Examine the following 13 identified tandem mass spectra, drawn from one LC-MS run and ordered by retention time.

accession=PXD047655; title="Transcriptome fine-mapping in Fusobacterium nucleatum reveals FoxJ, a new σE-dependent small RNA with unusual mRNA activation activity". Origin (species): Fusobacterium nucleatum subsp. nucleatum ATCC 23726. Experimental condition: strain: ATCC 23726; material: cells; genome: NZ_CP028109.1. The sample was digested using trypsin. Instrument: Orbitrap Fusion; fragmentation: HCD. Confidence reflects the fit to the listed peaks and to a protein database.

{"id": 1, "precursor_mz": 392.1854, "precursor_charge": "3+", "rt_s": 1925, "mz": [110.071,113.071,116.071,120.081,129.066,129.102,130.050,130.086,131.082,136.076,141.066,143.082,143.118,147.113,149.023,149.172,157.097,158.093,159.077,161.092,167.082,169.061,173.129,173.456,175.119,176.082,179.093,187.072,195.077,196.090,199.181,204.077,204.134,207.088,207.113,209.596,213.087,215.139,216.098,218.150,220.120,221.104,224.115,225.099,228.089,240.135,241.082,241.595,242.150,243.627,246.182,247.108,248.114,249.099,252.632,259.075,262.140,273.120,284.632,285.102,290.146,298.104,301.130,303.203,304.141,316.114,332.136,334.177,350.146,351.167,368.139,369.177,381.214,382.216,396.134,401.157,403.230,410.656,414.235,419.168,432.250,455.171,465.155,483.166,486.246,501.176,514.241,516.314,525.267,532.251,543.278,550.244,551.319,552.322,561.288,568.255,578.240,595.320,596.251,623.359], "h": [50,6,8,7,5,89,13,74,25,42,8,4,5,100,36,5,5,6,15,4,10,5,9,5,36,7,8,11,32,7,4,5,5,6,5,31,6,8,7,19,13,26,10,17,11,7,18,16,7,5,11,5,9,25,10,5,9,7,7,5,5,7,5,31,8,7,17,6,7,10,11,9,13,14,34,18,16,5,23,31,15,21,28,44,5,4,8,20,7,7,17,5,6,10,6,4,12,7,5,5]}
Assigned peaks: y1 147.113 | y2 246.182 | y3 303.203 | y4 432.250 | y5 561.288 | b4 501.176 | y1-18 129.102 | y1-17 130.086 | y4-18 414.235 | y5-18 543.278 | b2-64 213.087 | b2-18 259.075 | b3-64 350.146 | b3-18 396.134 | b4-18 483.166 | b5-18 596.251 | EEG-18 internal 298.104 | EEG internal 316.114 | imm H 110.071
Sequence: EM[+15.9949]HSLEEGVK [firm]
Order taken from the database: E1-S4

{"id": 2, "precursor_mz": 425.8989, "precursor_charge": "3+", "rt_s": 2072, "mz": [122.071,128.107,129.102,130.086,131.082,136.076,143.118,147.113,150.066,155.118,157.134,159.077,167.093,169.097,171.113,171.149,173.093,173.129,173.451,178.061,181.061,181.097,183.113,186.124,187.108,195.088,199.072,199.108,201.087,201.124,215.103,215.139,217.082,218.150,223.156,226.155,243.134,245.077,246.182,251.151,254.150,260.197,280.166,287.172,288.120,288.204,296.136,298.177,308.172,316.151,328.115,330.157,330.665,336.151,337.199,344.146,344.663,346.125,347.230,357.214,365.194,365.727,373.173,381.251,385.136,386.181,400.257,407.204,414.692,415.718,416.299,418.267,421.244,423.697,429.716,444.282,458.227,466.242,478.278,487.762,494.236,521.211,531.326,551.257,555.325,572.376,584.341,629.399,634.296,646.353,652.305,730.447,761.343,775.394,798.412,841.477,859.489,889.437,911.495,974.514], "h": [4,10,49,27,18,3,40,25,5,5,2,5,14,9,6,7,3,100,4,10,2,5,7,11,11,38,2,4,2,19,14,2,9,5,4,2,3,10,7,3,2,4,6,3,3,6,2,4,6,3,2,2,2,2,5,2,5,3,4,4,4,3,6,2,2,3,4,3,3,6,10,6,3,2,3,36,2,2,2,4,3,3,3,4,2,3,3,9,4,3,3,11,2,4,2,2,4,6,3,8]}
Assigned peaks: y1 147.113 | y2 260.197 | y4 418.267 | y5 555.325 | y7 798.412 | y8 911.495 | b2 171.113 | b4 365.194 | b5 478.278 | b8^2+ 429.716 | b9^2+ 458.227 | y1-18 129.102 | y1-17 130.086 | y4-18 400.257 | y4-17^2+ 201.124 | a2 143.118 | a4 337.199
Sequence: GLGHIENHGTIK [firm]
Order taken from the database: G1-L2, G3-H4, E6-N7
Looks chimeric with: TVVDETGKPTVK, 3+, precursor 425.24. Ions: y2 246.182 | y3 347.230 | y4 444.282 | y5 572.376 | y6 629.399 | y7 730.447 | y8 859.489 | y9 974.514

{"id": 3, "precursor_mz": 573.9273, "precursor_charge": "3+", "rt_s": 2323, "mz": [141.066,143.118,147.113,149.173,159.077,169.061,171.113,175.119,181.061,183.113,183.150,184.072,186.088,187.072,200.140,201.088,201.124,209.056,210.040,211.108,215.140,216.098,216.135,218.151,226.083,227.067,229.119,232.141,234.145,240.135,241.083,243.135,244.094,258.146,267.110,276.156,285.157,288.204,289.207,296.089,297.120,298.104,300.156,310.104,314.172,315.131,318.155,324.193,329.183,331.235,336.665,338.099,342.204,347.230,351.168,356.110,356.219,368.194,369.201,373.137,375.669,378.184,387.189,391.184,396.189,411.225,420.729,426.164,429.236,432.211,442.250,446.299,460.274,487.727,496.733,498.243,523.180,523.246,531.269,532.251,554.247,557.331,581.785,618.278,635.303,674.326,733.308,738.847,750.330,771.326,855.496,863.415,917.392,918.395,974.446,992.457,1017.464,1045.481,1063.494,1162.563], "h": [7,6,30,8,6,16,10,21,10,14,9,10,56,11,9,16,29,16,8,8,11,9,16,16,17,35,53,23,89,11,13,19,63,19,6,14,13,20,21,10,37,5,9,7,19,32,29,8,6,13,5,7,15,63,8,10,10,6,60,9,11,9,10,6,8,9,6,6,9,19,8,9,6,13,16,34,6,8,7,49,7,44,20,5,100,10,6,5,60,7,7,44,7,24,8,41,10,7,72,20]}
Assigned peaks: y1 175.119 | y2 232.141 | y3 369.201 | y4 498.243 | y5 635.303 | y5^2+ 318.155 | y6 750.330 | y6^2+ 375.669 | y7 863.415 | y7^2+ 432.211 | y8 992.457 | y8^2+ 496.733 | y9 1063.494 | y9^2+ 532.251 | y10 1162.563 | y10^2+ 581.785 | y12^2+ 674.326 | y13^2+ 738.847 | b2 244.094 | b3 373.137 | y5-17 618.278 | y6-17 733.308 | y8-18 974.446 | y8-18^2+ 487.727 | y9-18 1045.481 | y9-18^2+ 523.246 | b2-18 226.083 | b2-17 227.067 | b3-17 356.110 | a2 216.098 | VA-28 internal 143.118 | EG-28 internal 159.077 | EG-18 internal 169.061 | VA internal 171.113 | GQ internal 186.088 | EG internal 187.072 | AE internal 201.088 | ID-28 internal 201.124 | EI-28 internal 215.140 | ID internal 229.119 | EI internal 243.135 | HE internal 267.110 | GQV internal 285.157 | QEG-18 internal 297.120 | VAE internal 300.156 | AEI internal 314.172 | QEG internal 315.131
Sequence: DQEGQVAEIDHEHGR [firm]
Order taken from the database: D1-Q2, G4-Q5

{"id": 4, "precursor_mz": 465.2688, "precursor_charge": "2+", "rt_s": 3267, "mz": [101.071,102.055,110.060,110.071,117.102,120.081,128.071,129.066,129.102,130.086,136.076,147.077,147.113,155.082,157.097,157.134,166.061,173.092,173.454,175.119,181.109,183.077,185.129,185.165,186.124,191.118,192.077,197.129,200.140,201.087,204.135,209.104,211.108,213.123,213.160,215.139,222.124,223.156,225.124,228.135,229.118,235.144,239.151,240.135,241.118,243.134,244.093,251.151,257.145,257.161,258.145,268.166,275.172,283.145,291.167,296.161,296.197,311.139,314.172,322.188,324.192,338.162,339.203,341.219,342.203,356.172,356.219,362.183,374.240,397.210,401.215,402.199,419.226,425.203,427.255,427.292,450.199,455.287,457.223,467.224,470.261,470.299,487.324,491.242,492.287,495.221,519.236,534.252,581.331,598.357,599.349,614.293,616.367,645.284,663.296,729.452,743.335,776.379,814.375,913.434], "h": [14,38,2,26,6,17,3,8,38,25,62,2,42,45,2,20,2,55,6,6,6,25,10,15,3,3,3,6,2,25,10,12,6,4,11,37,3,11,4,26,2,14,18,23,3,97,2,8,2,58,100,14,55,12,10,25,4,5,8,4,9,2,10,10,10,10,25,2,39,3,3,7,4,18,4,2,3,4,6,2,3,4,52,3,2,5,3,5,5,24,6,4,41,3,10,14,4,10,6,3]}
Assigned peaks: y1 147.113 | y2 275.172 | y3 374.240 | y4 487.324 | y5 616.367 | y6 729.452 | b2 201.087 | b3 314.172 | y1-18 129.102 | y1-17 130.086 | y2-18 257.161 | y2-17 258.145 | y4-17 470.299 | y5-18 598.357 | b2-18 183.077 | b3-18 296.161 | b4-18 425.203 | a1 102.055 | a2 173.092 | AL-28 internal 157.134 | AL internal 185.129 | LV-28 internal 185.165 | VQ-28 internal 200.140 | LV internal 213.160 | LE-28 internal 215.139 | LE-18 internal 225.124 | VQ internal 228.135 | LE internal 243.134 | ELV-18 internal 324.192 | LVQ internal 341.219 | ELV internal 342.203 | LEL internal 356.219 | ALEL internal 427.255 | LELV internal 455.287 | ELVQ internal 470.261 | imm Q 101.071
Sequence: EALELVQK [firm]
Order taken from the database: E1-A2
Looks chimeric with: VYFAHIEDQSGK, 3+, precursor 465.23. Ions: y2 204.135 | y3 291.167 | y4 419.226 | y5 534.252 | y6 663.296 | y7 776.379 | y8 913.434

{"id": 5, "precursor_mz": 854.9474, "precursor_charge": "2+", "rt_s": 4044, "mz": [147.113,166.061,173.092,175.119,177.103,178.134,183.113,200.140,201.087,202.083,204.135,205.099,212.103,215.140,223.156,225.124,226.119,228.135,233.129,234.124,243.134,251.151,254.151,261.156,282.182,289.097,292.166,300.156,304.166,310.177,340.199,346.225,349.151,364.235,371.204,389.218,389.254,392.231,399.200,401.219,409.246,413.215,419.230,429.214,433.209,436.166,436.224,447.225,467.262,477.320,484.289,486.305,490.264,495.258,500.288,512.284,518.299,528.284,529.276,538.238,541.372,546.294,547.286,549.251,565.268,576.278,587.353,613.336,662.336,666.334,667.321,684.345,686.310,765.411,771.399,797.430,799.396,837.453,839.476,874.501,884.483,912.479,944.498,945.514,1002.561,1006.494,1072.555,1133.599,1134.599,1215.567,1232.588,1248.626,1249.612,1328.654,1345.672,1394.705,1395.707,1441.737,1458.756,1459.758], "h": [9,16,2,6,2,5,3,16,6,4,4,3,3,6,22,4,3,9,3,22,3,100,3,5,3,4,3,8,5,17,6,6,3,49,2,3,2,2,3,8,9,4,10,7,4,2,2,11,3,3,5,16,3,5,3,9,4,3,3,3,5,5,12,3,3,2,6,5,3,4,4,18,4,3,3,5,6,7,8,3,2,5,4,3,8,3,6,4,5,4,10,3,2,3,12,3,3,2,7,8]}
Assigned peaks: y1 147.113 | y2 261.156 | y3 389.218 | y4 490.264 | y5 547.286 | y6 684.345 | y7 797.430 | y8 944.498 | y10 1072.555 | y11 1232.588 | y12 1345.672 | y13 1458.756 | b2 251.151 | b3 364.235 | b4 477.320 | b7 765.411 | b8 912.479 | y3-18 371.204 | y5-18 529.276 | y6-18 666.334 | y6-17 667.321 | y11-17 1215.567 | y12-17 1328.654 | y13-17 1441.737 | b3-18 346.225 | a2 223.156 | a8 884.483 | C[+57.0215]GA internal 289.097 | C[+57.0215]GAF internal 436.166 | y13 M+1 1459.758
Sequence: LHIIC[+57.0215]GAFLHGTQNK [good]
Order taken from the database: L1-H2, G6-A7
Looks chimeric with: NISNFMGASSITPNKK, 2+, precursor 854.94. Ions: b2 228.135 | y3 389.254 | b4 429.214 | y4 486.305 | b5 576.278 | y5 587.353 | y8 874.501 | y10 1002.561 | y11 1133.599 | y13 1394.705

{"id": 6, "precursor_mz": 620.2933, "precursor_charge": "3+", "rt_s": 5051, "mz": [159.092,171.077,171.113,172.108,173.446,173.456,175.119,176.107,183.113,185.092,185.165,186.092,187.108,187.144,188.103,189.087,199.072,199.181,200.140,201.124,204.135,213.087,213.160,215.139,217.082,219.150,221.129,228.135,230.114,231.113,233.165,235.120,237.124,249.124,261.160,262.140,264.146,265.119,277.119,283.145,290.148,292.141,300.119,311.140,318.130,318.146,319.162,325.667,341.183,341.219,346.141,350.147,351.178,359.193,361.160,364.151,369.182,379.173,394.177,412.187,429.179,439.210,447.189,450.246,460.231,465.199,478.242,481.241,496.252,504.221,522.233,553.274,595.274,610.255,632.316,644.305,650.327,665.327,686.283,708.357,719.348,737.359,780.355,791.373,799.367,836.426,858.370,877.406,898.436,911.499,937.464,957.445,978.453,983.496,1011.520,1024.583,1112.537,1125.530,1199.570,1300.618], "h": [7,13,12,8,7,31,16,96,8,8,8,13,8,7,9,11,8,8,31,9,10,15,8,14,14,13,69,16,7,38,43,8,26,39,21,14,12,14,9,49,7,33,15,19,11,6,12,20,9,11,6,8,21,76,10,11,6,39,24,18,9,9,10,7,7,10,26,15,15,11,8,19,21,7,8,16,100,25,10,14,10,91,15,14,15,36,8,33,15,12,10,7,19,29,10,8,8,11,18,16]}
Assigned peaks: y2 262.140 | y3 359.193 | y4 496.252 | y5 553.274 | y6 650.327 | y6^2+ 325.667 | y7 737.359 | y7^2+ 369.182 | y8 836.426 | y9 983.496 | y10 1112.537 | y11 1199.570 | y12 1300.618 | b2 249.124 | b3 412.187 | b14^2+ 799.367 | y3-18 341.183 | y4-18 478.242 | y6-18 632.316 | y7-18 719.348 | b2-18 231.113 | b3-18 394.177 | b7-18 858.370 | a2 221.129 | PGH internal 292.141 | TSE-18 internal 300.119 | TSE internal 318.130 | SEF-18 internal 346.141 | HPD internal 350.147 | SEF internal 364.151 | SPGH internal 379.173 | FTSE internal 465.199 | PGHPD internal 504.221
Sequence: FTYFTSEFVSPGHPDK [firm]
Order taken from the database: F1-T2, D15-K16
Looks chimeric with: FITPDFVEDR, 2+, precursor 619.81. Ions: y1 175.119 | b2 261.160 | y2 290.148 | y5 665.327 | y6 780.355 | y7 877.406 | y8 978.453

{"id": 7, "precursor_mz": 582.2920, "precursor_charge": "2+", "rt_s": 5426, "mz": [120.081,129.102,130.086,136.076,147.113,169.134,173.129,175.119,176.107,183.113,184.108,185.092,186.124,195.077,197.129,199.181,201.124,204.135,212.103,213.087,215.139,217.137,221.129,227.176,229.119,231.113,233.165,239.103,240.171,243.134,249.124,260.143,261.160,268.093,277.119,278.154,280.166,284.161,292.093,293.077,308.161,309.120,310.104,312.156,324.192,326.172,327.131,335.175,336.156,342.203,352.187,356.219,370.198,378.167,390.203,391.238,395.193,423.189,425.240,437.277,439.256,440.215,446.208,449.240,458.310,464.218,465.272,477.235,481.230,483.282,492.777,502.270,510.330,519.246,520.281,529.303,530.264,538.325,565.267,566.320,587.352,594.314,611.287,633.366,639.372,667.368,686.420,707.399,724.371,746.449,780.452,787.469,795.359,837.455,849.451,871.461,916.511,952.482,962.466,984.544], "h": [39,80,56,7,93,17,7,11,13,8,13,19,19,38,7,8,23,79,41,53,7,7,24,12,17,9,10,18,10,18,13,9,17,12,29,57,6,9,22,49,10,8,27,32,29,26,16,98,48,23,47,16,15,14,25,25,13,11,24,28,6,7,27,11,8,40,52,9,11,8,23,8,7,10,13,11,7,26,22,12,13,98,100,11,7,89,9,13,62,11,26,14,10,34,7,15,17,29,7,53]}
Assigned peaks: y1 147.113 | y2 204.135 | y3 335.175 | y4 464.218 | y5 611.287 | y6 724.371 | y7 837.455 | y8 952.482 | b2 212.103 | b3 327.131 | b4 440.215 | y1-18 129.102 | y1-17 130.086 | y2-18 186.124 | y4-18 446.208 | b2-17 195.077 | b3-18 309.120 | b3-17 310.104 | b4-17 423.189 | a2 184.108 | PDI internal 326.172 | DIL internal 342.203 | LFE internal 390.203 | PDIL internal 439.256 | imm F 120.081
Sequence: NPDILFEMGK [firm]
Order taken from the database: N1-P2
Looks chimeric with: FTETVEVALR, 2+, precursor 582.82. Ions: y1 175.119 | b2 249.124 | b3 378.167 | y4 458.310 | y5 587.352 | y6 686.420 | y7 787.469 | y8 916.511

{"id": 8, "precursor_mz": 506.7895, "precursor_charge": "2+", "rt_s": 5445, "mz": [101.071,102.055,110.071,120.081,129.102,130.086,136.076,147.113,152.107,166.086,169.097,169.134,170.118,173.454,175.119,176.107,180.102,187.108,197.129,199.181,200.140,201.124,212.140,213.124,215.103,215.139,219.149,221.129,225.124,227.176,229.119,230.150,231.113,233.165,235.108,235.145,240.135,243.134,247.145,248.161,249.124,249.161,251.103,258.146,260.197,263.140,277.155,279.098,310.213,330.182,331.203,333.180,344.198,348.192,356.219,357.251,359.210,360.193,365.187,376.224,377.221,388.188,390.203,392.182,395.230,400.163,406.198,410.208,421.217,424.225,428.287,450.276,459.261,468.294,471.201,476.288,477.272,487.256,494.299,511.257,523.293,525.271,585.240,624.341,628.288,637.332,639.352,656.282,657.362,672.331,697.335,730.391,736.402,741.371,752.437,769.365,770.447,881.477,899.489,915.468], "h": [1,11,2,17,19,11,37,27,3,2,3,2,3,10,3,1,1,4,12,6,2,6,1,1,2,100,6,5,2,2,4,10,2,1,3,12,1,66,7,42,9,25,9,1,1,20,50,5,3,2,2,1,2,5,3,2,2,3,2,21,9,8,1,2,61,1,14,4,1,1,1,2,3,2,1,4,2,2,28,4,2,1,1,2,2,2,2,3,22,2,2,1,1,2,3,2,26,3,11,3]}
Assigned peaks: y1 147.113 | y2 248.161 | y3 395.230 | y4 494.299 | y5 657.362 | y6 770.447 | y7 899.489 | b2 243.134 | b3 356.219 | y1-18 129.102 | y1-17 130.086 | y2-18 230.150 | y3-18 377.221 | y4-18 476.288 | y4-17 477.272 | y5-18 639.352 | y6-18 752.437 | y7-18 881.477 | b2-18 225.124 | a2 215.139 | VF-28 internal 219.149 | FT-28 internal 221.129 | FT-18 internal 231.113 | YV-28 internal 235.145 | VF internal 247.145 | FT internal 249.124 | LY-28 internal 249.161 | YV internal 263.140 | LY internal 277.155 | VFT-18 internal 330.182 | VFT internal 348.192 | LYV internal 376.224 | ELY-18 internal 388.188 | ELY internal 406.198 | YVF internal 410.208 | YVFT internal 511.257 | LYVF internal 523.293 | imm E 102.055 | imm F 120.081 | imm Y 136.076
Sequence: LELYVFTK [firm]
Order taken from the database: none

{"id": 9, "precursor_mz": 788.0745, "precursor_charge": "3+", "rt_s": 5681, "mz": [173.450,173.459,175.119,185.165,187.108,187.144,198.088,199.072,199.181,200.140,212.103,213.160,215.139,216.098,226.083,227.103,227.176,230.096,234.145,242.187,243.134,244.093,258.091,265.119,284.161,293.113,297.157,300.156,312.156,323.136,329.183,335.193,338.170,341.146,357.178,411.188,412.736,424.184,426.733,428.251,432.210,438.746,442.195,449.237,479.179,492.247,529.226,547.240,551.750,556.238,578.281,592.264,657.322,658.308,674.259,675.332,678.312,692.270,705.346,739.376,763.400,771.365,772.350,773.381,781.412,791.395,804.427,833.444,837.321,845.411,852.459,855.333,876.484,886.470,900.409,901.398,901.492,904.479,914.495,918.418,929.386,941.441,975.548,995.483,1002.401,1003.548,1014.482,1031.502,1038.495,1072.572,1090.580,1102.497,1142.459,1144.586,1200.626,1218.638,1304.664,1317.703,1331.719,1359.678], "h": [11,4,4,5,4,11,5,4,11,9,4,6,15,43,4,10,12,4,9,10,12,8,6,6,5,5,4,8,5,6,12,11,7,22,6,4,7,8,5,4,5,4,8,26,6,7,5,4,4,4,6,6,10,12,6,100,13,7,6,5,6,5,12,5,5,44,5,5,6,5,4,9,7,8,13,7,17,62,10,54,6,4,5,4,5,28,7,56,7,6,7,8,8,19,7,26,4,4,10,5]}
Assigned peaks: y2 234.145 | y3 335.193 | y4 449.237 | y5 578.281 | y6 675.332 | y6^2+ 338.170 | y8 918.418 | y9 1031.502 | y10 1144.586 | y12 1359.678 | b2 200.140 | b4 492.247 | b6 678.312 | b7 791.395 | b8 904.479 | b9 1003.548 | b10 1090.580 | b11 1218.638 | b12 1331.719 | y4-17 432.210 | y6-18 657.322 | y6-17 658.308 | y7-18 771.365 | y7-17 772.350 | y8-18 900.409 | y8-17 901.398 | y9-17 1014.482 | b7-18 773.381 | b8-18 886.470 | b10-18 1072.572 | b11-18 1200.626 | a7 763.400 | a8 876.484 | a9 975.548 | LV-28 internal 185.165 | VS internal 187.108 | SQ-18 internal 198.088 | LL-28 internal 199.181 | NP internal 212.103 | LV internal 213.160 | EL-28 internal 215.139 | SQ internal 216.098 | EN-18 internal 226.083 | PE internal 227.103 | LL internal 227.176 | EL internal 243.134 | EN internal 244.093 | YE-28 internal 265.119 | YE internal 293.113 | GEL internal 300.156 | ENP-18 internal 323.136 | SQI internal 329.183 | ENP internal 341.146 | IEN internal 357.178 | LVSQ internal 428.251 | PENT internal 442.195 | YEGE internal 479.179 | PENTS internal 529.226
Sequence: AKYEGELLVSQIIENPENTSK [firm]
Order taken from the database: A1-K2, Y3-E4, G5-E6, E14-N15, S20-K21

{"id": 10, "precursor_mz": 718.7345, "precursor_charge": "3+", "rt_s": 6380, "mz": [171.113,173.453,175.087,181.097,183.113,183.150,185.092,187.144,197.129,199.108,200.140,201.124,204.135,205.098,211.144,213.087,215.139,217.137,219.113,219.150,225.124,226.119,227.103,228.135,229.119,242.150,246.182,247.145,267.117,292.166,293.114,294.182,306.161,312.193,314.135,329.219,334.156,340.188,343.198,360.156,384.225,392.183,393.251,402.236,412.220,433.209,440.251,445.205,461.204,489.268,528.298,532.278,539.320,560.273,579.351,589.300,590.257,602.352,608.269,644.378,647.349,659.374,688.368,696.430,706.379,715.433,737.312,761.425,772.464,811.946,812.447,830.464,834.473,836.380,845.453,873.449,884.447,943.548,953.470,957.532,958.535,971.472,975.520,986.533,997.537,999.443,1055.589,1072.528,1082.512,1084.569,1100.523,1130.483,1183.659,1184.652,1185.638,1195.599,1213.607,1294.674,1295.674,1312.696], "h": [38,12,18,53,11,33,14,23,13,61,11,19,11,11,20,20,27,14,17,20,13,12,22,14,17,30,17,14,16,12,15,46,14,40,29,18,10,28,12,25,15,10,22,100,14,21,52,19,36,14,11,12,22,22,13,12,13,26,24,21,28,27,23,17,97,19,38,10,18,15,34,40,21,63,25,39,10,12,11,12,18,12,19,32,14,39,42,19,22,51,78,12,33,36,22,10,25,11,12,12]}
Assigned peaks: y5 489.268 | y6 602.352 | y7 659.374 | y8 772.464 | y11 957.532 | b2 199.108 | b3 312.193 | b7 696.430 | y13-17 1084.569 | b2-18 181.097 | b3-18 294.182 | b4-18 393.251 | b6-18 579.351 | a2 171.113 | y11 M+1 958.535
Sequence: TPIVSVVIGEGGSGGALGLGVADK via the M+1 peak [good]
Order taken from the database: T1-P2, V4-V7, I8-S13, G14-A16, G20-K24
Looks chimeric with: ELNERLESEIIDISLPGTK, 3+, precursor 719.39. Ions: y4 402.236 | y7 715.433 | y8 830.464 | b7 884.447 | y9 943.548 | b9 1100.523 | b10 1213.607

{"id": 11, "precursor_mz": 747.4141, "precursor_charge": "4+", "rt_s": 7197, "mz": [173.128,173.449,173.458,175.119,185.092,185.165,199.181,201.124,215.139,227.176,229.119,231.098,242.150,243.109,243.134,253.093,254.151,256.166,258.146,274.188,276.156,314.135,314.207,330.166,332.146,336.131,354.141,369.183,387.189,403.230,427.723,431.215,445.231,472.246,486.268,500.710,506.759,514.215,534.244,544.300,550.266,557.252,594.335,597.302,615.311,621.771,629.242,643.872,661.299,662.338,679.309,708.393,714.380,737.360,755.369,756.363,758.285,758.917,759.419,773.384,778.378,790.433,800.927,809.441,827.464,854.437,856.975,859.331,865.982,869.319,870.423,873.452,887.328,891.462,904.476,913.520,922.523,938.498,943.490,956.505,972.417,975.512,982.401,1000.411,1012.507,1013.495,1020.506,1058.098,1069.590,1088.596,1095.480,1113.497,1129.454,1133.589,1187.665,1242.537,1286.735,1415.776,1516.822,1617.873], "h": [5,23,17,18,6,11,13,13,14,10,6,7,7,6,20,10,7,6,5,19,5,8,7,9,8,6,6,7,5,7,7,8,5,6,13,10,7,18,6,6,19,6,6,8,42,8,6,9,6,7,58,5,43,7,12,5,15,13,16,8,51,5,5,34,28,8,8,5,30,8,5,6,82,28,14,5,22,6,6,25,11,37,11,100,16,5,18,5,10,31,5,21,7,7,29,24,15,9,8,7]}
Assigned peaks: y2 276.156 | y4 534.244 | y5 662.338 | y6 790.433 | y7 904.476 | y8 975.512 | y9 1088.596 | y10 1187.665 | y10^2+ 594.335 | y11 1286.735 | y11^2+ 643.872 | y12 1415.776 | y12^2+ 708.393 | y13 1516.822 | y13^2+ 758.917 | y14 1617.873 | y14^2+ 809.441 | y15^2+ 865.982 | y16^2+ 922.523 | y19^2+ 1058.098 | b3 256.166 | b8 773.384 | b10 943.490 | y2-18 258.146 | y3-18 387.189 | y14-17^2+ 800.927 | y15-18^2+ 856.975 | y16-18^2+ 913.520 | b8-18 755.369 | b9-18 854.437 | b11-18 1012.507 | b11-17 1013.495 | TTE-18 internal 314.135 | SLL internal 314.207 | TEV internal 330.166 | TTE internal 332.146 | TTEV internal 431.215 | LTTE internal 445.231 | y13^2+ M+1 759.419
Sequence: AAIQNSTSVASLLLTTEVVIANKKEEEK [firm]
Order taken from the database: A1-I3, Q4-S8, S11-L12, E27-K28

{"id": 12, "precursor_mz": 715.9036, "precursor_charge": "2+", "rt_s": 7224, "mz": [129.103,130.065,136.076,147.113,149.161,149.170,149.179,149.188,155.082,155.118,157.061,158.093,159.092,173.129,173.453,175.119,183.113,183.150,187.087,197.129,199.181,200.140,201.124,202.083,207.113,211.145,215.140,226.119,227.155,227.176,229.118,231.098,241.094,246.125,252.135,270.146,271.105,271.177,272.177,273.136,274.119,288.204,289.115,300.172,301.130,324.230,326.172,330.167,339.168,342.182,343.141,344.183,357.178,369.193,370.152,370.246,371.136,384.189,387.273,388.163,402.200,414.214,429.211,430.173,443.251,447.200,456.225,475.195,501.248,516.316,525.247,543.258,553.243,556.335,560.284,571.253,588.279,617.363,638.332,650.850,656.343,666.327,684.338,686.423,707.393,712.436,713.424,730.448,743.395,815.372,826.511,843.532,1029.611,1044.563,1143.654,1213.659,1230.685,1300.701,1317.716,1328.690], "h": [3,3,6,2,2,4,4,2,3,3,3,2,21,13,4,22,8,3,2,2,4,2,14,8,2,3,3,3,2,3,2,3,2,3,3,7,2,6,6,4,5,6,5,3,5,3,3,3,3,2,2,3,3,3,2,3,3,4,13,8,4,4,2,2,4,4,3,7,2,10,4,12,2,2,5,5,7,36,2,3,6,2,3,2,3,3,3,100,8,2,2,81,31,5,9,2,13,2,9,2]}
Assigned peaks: y1 175.119 | y2 288.204 | y3 387.273 | y4 516.316 | y5 617.363 | y6 730.448 | y7 843.532 | y8 1029.611 | y9 1143.654 | y10 1230.685 | y11 1317.716 | b2 201.124 | b4 402.200 | b5 588.279 | y1-17 158.093 | y2-17 271.177 | y3-17 370.246 | y6-18 712.436 | y6-17 713.424 | y7-17 826.511 | y10-17 1213.659 | y11-17 1300.701 | y11-17^2+ 650.850 | b2-18 183.113 | b3-18 270.146 | b4-18 384.189 | b5-17 571.253 | b6-17 684.338 | a2 173.129 | a5 560.284 | precursor-17^2+ 707.393 | LT-18 internal 197.129 | IL-28 internal 199.181 | SN internal 202.083 | LT internal 215.140 | IL internal 227.176 | EV internal 229.118 | TE internal 231.098 | SSN-18 internal 271.105 | WI-28 internal 272.177 | NW-28 internal 273.136 | SSN internal 289.115 | WI internal 300.172 | NW internal 301.130 | LTE-18 internal 326.172 | TEV internal 330.167 | LTE internal 344.183 | SNW-18 internal 370.152 | SNW internal 388.163 | NWI internal 414.214 | LTEV internal 443.251 | SSNW internal 475.195 | SNWI internal 501.248 | imm W 159.092
Sequence: LSSNWILTEVLR [firm]
Order taken from the database: none

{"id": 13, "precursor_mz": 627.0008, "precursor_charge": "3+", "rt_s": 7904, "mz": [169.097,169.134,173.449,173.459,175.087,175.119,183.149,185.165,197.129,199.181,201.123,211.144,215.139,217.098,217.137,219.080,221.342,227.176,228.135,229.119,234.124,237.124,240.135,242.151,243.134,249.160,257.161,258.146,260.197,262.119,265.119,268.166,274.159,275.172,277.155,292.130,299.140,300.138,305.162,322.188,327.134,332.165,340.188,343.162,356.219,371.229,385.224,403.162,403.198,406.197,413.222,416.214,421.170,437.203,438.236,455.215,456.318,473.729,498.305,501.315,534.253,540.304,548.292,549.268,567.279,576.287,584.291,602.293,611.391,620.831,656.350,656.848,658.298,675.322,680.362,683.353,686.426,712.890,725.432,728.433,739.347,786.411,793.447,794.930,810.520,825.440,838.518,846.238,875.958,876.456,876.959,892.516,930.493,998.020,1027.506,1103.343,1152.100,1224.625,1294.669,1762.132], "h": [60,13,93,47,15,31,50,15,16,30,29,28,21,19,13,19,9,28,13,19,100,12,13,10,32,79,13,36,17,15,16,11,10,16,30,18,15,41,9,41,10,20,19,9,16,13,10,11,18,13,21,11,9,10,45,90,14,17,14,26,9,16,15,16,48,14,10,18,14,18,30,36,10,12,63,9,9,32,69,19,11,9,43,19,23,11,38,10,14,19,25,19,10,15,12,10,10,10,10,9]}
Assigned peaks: y2 275.172 | y3 438.236 | y4 567.279 | y5 680.362 | y6 793.447 | y7 892.516 | b2 262.119 | y2-18 257.161 | y2-17 258.146 | y4-18 549.268 | a2 234.124
Sequence: NFPLEDLSAVLIEYQK [good]
Order taken from the database: N1-F2, P3-A9, Q15-K16